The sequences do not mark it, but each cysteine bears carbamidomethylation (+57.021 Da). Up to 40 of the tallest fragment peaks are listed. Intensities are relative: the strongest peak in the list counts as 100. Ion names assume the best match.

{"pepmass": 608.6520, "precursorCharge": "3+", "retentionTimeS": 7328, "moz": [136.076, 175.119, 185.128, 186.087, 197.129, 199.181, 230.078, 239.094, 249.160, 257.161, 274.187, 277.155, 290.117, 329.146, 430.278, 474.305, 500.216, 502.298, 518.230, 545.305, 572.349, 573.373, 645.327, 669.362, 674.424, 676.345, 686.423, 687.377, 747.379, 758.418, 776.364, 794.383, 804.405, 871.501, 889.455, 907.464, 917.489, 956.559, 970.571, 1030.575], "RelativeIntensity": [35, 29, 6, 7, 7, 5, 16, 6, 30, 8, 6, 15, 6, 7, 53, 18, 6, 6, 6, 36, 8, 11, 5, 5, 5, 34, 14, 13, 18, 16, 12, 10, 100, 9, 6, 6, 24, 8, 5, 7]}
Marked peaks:
136.076 → imm Y
175.119 → y1
249.160 → a2
257.161 → y2-NH3
274.187 → y2
277.155 → b2
290.117 → internal GTM
430.278 → y4
545.305 → y5
645.327 → b6-H2O
676.345 → y6
747.379 → y7
776.364 → b7-H2O
794.383 → b7
804.405 → y8
889.455 → b8-H2O
907.464 → b8
917.489 → y9
1030.575 → y10
Proposed sequence: LYLDGTMLIGAMDGVVR (0.99)
Elemental formula: C80H134N20O24S2; Protein match: Beta-lactamase domain protein (Pden_2228, A1B476); Position in protein: 440-456; Organism: Paracoccus denitrificans; Neutral mass: 1822.934 Da; Order not fixed by the main ion series: L1-Y2, L3-M7, G14-V15

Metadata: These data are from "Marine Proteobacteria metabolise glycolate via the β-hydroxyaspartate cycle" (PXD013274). Species of origin: Paracoccus denitrificans PD1222. Experimental condition: strain: PD1222; material: cells; time: mid-exponential phase; extract: SDS lysate, tryptic peptides (SP3). Digestion protease: trypsin. Note that the instrument was Q Exactive.